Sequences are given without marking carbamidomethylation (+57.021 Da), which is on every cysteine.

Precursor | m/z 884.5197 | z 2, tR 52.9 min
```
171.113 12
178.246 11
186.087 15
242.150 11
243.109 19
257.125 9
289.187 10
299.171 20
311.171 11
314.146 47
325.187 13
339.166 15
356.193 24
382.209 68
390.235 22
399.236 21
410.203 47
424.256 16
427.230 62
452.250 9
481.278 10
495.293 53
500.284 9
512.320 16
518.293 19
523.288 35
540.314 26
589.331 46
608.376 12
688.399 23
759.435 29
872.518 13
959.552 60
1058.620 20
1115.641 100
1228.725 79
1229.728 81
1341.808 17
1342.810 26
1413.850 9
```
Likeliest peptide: LGANAILGVSLAVAQTAAK
Certainty: 99%
Other candidates: nothing close
Elemental formula: C78H138N22O24; Calculated mass: 1767.0254 Da; Error: -0.3 ppm; Intensity explained: 82%; Bond coverage: 15 of 18; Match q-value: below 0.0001; From protein: Enolase (eno, A0A2A6EF08); Observed mass: 1767.025 Da; Stretches of unproven order: L1-G2, A17-K19
Peak labels:
- b2, 171.113
- int. AN, 186.087
- b3, 242.150
- int. GAN, 243.109
- int. ANA, 257.125
- y3, 289.187
- int. NAI, 299.171
- int. GANA, 314.146
- b4-17, 339.166
- b4, 356.193
- y4, 390.235
- a5, 399.236
- b5-17, 410.203
- b5, 427.230
- y5-18, 500.284
- a6, 512.320
- y5, 518.293
- b6-17, 523.288
- b6, 540.314
- y6, 589.331
- y7, 688.399
- y8, 759.435
- y9, 872.518
- y10, 959.552
- y11, 1058.620
- y12, 1115.641
- y13, 1228.725
- y13 isotope, 1229.728
- y14, 1341.808
- y14 isotope, 1342.810

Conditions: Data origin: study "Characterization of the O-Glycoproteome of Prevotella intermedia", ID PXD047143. The sample was prepared from Prevotella intermedia ATCC 25611 = DSM 20706. The sample: strain: ATCC 25611. Proteolysis was carried out with trypsin. Spectrometer: Orbitrap Fusion Lumos.